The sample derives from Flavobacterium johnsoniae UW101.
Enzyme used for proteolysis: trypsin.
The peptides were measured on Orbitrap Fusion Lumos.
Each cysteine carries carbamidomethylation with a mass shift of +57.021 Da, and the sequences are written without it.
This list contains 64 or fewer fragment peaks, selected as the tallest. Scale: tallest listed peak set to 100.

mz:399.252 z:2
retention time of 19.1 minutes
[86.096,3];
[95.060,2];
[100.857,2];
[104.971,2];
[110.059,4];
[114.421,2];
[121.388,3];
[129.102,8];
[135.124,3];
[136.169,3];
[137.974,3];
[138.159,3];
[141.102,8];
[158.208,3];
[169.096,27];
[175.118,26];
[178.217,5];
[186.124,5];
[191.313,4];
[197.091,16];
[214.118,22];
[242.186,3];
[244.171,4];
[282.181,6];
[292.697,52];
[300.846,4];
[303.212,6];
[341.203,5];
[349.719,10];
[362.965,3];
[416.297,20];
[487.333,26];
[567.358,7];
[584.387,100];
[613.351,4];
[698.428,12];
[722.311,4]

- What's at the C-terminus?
  R, arginine.

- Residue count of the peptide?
  7 residues long.

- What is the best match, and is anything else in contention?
  VNPAIKR 99%

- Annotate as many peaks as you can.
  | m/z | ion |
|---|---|
| 584.39 | y5 |
| 292.70 | y5^2+ |
| 169.10 | PA internal |
| 175.12 | y1 |
| 487.33 | y4 |
| 214.12 | b2 |
| 416.30 | y3 |
| 197.09 | b2-NH3 |
| 698.43 | y6 |
| 349.72 | y6^2+ |
| 141.10 | PA-CO internal |
| 567.36 | y5-NH3 |
| 303.21 | y2 |
| 282.18 | PAI internal |
| 186.12 | a2 |
| 341.20 | y6-NH3^2+ |
| 244.17 | y4^2+ |
| 242.19 | IK internal |
| 86.10 | immonium L/I |